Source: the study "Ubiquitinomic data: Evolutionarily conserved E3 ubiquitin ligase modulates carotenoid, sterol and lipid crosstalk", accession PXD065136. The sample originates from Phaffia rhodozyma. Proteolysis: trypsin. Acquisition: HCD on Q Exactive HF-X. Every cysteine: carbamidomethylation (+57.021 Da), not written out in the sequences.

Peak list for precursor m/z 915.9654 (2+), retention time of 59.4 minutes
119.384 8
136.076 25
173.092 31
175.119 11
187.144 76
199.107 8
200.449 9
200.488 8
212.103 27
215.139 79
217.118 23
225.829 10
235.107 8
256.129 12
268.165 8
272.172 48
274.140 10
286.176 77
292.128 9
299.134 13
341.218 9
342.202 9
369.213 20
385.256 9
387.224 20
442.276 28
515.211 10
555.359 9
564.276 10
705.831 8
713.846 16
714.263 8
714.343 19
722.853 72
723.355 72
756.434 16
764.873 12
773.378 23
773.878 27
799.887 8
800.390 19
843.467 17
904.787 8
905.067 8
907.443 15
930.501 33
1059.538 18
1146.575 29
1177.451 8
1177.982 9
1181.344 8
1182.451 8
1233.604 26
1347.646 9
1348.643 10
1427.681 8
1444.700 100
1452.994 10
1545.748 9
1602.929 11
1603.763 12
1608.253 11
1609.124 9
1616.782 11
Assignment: TLATPNSSESSSNLGLPR
Confidence: 0.99
Mods: none
Calculated mass: 1829.9119 Da
Backbone bonds with an ion: 15 of 17
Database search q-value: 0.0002
Source protein: Uncharacterized conserved protein (A0A0F7SXP0)
Organism: Phaffia rhodozyma
Residues the ladder does not order: T1-L2, S12-N13
Ions assigned:
m/z 173.09: internal AT
m/z 175.12: y1
m/z 187.14: a2
m/z 199.11: internal TP
m/z 212.10: internal PN
m/z 215.14: b2
m/z 268.17: b3-H2O
m/z 272.17: y2
m/z 286.18: b3
m/z 299.13: internal PNS
m/z 369.21: b4-H2O
m/z 385.26: y3
m/z 387.22: b4
m/z 442.28: y4
m/z 515.21: internal PNSSE
m/z 555.36: y5
m/z 713.85: y14-H2O^2+
m/z 714.34: y14-NH3^2+
m/z 722.85: y14^2+
m/z 723.36: y14^2+ isotope
m/z 756.43: y7
m/z 773.38: y15^2+
m/z 773.88: y15^2+ isotope
m/z 799.89: y16-H2O^2+
m/z 800.39: y16-NH3^2+
m/z 843.47: y8
m/z 907.44: parent-NH3^2+
m/z 930.50: y9
m/z 1059.54: y10
m/z 1146.58: y11
m/z 1233.60: y12
m/z 1347.65: y13
m/z 1348.64: y13 isotope
m/z 1427.68: y14-NH3
m/z 1444.70: y14
m/z 1545.75: y15
m/z 1616.78: y16